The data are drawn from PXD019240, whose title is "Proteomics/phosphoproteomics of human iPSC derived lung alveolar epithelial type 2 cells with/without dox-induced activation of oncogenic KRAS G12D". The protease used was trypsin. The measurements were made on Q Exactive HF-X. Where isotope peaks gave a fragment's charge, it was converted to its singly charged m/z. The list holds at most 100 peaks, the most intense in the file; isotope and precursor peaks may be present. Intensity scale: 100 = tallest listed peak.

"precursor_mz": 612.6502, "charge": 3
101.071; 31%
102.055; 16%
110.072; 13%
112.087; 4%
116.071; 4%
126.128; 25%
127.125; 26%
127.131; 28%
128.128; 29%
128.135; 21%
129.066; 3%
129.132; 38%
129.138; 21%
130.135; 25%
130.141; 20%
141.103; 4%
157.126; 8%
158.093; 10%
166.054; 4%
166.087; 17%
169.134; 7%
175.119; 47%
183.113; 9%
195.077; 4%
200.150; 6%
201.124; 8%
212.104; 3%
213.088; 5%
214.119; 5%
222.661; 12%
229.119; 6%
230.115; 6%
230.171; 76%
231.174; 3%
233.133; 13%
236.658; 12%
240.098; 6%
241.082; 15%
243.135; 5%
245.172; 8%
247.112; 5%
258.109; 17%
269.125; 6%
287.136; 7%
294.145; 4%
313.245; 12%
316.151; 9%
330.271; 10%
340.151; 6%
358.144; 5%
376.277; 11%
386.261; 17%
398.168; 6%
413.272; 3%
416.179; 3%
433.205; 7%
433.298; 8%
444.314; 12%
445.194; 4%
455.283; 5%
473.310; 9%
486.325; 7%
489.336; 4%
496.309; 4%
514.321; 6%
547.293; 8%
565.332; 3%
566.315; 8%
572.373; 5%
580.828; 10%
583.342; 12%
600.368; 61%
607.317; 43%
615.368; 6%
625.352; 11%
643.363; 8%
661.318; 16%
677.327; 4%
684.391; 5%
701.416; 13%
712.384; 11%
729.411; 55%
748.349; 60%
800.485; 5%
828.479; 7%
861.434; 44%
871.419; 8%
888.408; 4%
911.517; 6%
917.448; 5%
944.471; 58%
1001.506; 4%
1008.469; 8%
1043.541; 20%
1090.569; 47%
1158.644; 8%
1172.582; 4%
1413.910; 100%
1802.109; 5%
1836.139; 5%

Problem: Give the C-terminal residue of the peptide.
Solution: Arginine, i.e. R.

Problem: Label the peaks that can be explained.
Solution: 175.12 -> y1, 433.21 -> y3, 661.32 -> y5, 748.35 -> y6, 861.43 -> y7, 1008.47 -> y8, 236.66 -> b2++, 600.37 -> b3, 729.41 -> b4, 828.48 -> b5, 158.09 -> y1-NH3, 287.14 -> y2-NH3, 416.18 -> y3-NH3, 944.47 -> y8-CH4SO, 1043.54 -> y9-CH4SO, 1172.58 -> y10-CH4SO, 455.28 -> b2-NH3, 583.34 -> b3-NH3, 712.38 -> b4-NH3, 911.52 -> b6-CH4SO, 444.31 -> a2, 572.37 -> a3, 701.42 -> a4, 800.49 -> a5, 316.15 -> internal ISD, 445.19 -> internal SDLE, 615.37 -> internal K(tmt)QE, 101.07 -> immonium Q, 102.06 -> immonium E, 112.09 -> immonium R-NH3, 230.17 -> cleaved tag, 126.13 -> reporter ion, 127.13 -> reporter ion, 127.13 -> reporter ion, 128.13 -> reporter ion, 128.14 -> reporter ion, 129.13 -> reporter ion, 129.14 -> reporter ion, 130.14 -> reporter ion, 130.14 -> reporter ion, 231.17 -> cleaved tag isotope

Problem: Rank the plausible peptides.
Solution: NK(tmt)QEVM(ox)ISDLEER
Assignment confidence: 0.99

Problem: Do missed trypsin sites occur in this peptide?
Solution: Yes: after K2 (1 in all).

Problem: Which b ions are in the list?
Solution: b2, b3, b4 and b5.